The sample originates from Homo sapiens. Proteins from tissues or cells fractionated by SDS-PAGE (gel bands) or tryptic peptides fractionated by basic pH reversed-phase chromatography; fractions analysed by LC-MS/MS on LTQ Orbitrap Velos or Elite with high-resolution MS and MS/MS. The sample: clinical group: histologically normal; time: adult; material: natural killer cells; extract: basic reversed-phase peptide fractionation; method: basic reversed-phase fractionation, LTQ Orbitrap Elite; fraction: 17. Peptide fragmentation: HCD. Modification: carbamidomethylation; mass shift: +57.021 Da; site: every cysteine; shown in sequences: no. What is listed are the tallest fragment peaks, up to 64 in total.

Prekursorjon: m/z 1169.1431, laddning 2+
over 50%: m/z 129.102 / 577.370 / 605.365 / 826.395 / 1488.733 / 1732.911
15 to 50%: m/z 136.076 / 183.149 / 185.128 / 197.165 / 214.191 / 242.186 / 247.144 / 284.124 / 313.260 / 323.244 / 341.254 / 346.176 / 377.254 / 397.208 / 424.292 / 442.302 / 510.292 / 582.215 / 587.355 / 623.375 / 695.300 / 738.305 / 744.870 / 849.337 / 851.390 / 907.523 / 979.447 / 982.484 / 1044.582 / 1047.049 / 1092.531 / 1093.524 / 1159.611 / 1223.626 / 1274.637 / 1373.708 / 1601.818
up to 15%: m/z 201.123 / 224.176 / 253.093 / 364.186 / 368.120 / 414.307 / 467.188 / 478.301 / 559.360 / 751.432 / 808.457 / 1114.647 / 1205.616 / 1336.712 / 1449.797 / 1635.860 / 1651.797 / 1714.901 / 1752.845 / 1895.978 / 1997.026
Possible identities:
#1 KIVTYPGELLLQGVHDDVDII (prob. 0.99)
Formula: C107H173N25O33 | Theoretical neutral mass: 2336.2628 Da | Matched intensity: 60% | Bond coverage: 11 of 20 | Neutral mass: 2336.272 Da | Residues the ladder does not order: K1-I2, G7-E8, L11-Q12, G13-V14, H15-D19
Ions assigned:
imm(Y): 136.076
int VT: 201.123
a2: 214.191
b2-H2O: 224.176
b2: 242.186
int HD: 253.093
int PGE: 284.124
a3: 313.260
b3-H2O: 323.244
b3: 341.254
int VTY-H2O: 346.176
int VTY: 364.186
int HDD: 368.120
int PGEL: 397.208
a4: 414.307
b4-H2O: 424.292
b4: 442.302
int VHDD: 467.188
int PGELL: 510.292
a5: 577.370
b5-H2O: 587.355
b5: 605.365
int PGELLL: 623.375
y7: 826.395
y9: 982.484
b19(2+): 1047.049
y10-H2O: 1092.531
y10-NH3: 1093.524
b10: 1114.647
y11-H2O: 1205.616
y11: 1223.626
y12: 1336.712
y13: 1449.797
y15: 1635.860
y16-H2O: 1714.901
y16: 1732.911
y17: 1895.978
y18: 1997.026